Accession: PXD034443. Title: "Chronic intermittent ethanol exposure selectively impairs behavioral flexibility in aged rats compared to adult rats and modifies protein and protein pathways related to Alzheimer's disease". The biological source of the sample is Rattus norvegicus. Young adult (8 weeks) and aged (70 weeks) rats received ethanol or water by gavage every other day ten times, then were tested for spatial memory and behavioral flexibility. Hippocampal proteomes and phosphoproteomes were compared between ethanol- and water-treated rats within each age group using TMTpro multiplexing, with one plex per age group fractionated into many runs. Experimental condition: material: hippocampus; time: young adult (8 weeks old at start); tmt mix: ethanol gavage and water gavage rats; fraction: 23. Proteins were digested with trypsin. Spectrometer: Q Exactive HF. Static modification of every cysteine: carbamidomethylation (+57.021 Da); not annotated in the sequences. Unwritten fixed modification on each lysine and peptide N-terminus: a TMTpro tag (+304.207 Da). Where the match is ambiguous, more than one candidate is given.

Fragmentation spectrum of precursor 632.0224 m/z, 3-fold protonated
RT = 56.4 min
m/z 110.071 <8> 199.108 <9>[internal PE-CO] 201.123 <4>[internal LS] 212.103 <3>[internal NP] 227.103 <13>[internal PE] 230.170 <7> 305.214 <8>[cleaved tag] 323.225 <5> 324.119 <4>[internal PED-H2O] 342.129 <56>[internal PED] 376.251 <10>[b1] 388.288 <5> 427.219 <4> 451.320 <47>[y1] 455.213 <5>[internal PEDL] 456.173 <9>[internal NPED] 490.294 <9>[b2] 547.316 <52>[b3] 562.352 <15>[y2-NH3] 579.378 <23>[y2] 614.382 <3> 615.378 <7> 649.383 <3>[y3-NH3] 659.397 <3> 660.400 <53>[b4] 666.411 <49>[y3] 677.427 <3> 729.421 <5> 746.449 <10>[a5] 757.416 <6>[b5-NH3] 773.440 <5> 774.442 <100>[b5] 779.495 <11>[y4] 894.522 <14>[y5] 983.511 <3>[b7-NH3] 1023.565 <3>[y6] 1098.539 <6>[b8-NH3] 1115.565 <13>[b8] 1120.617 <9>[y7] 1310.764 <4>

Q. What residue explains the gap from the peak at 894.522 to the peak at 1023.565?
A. A difference of 129.043 is observed; it matches glutamate (E), residue mass 129.043.

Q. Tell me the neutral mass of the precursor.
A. First m/z − 1.00728, then × 3: 1893.045 Da.

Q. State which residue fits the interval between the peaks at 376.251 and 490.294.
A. Spacing 114.043 -> asparagine (N), residue mass 114.043.

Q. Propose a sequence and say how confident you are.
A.
  ANGINPEDLSQK: 99%

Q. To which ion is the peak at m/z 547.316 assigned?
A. m/z: 547.316 | Ion: b3 | Description: the first 3 residues (ANG), charge 1+